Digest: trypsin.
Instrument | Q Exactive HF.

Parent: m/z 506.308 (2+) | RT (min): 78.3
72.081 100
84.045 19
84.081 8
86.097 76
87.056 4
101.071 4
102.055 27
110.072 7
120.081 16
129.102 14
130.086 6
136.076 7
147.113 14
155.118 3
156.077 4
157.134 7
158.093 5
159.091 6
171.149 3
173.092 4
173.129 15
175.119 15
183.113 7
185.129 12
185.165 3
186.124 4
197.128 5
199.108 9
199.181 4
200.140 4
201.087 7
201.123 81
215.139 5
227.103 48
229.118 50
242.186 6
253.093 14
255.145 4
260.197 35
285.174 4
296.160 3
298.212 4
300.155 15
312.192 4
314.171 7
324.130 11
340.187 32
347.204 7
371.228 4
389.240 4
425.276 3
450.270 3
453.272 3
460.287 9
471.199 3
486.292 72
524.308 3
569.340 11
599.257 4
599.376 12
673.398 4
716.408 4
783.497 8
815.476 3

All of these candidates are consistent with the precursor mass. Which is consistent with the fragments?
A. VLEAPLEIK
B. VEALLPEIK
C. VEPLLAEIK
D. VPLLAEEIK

The peptide is VEALLPEIK (B).

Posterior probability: 99%
Fragment ions: Imm-V 72.08 | a2+ 201.12 | Imm-L/I 86.10 | y4+ 486.29 | b2+ 229.12 | internal-PE 227.10 | y2+ 260.20 | internal-LPE 340.19 | Imm-E 102.06 | Imm-E-H2O 84.05 | b3+ 300.16 | y1+ 147.11 | y1-H2O+ 129.10 | internal-AL 185.13 | y5+ 599.38 | internal-PE-CO 199.11 | y7+ 783.50 | Imm-K-NH3 84.08 | internal-EA 201.09 | internal-AL-CO 157.13 | internal-EAL 314.17 | y1-NH3+ 130.09 | y2-H2O+ 242.19 | internal-EA-CO 173.09 | y3-H2O+ 371.23 | y3+ 389.24 | internal-ALL 298.21 | internal-LLPE 453.27 | internal-EAL-H2O 296.16
Likely co-fragmented peptide: DHAFQIENVITAR/3 at m/z 505.26, with y1+ 175.12 | b2+ 253.09 | b3+ 324.13 | y3+ 347.20 | y4+ 460.29 | b4+ 471.20 | b5+ 599.26 | y6+ 673.40